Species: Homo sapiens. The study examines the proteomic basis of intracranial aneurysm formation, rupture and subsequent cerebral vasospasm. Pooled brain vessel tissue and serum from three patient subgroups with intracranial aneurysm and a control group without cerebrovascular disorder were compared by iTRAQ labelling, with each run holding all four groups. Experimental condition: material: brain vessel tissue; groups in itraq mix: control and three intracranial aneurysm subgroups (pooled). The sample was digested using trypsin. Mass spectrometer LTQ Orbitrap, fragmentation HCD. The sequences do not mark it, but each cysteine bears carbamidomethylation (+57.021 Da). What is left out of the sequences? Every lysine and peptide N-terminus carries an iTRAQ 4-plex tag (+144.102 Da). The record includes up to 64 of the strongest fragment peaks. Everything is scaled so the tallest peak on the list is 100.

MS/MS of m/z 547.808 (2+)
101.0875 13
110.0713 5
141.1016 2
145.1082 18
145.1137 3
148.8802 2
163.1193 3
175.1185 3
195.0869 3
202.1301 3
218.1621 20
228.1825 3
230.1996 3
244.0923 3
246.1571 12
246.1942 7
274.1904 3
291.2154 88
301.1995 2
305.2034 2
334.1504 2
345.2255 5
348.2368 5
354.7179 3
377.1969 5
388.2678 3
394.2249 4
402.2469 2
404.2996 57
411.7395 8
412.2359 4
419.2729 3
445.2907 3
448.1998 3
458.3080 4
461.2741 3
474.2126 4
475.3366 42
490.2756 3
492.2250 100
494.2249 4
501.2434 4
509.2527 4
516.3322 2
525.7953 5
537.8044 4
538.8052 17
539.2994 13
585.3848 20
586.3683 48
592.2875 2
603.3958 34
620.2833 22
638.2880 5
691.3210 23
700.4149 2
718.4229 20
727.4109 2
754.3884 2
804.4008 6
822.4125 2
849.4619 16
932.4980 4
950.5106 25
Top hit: TMDQALK
Reliability: very strong
Elemental formula: C41[13C]6H83N11[15N]2O14S; Share of listed intensity explained: 77%; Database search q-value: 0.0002; Observed mass: 1093.601 Da; Order taken from the database: none
Peak annotations: 145.1082 is tag ion, 218.1621 is a1+, 244.0923 is DQ internal, 246.1571 is b1+, 274.1904 is y1-NH3+, 291.2154 is y1+, 377.1969 is b2+, 404.2996 is y2+, 458.3080 is y3-NH3+, 474.2126 is b3-H2O+, 475.3366 is y3+, 492.2250 is b3+, 538.8052 is prec-H2O++, 539.2994 is prec-NH3++, 585.3848 is y4-H2O+, 586.3683 is y4-NH3+, 592.2875 is a4+, 603.3958 is y4+, 620.2833 is b4+, 691.3210 is b5+, 700.4149 is y5-H2O+, 718.4229 is y5+, 804.4008 is b6+, 849.4619 is y6+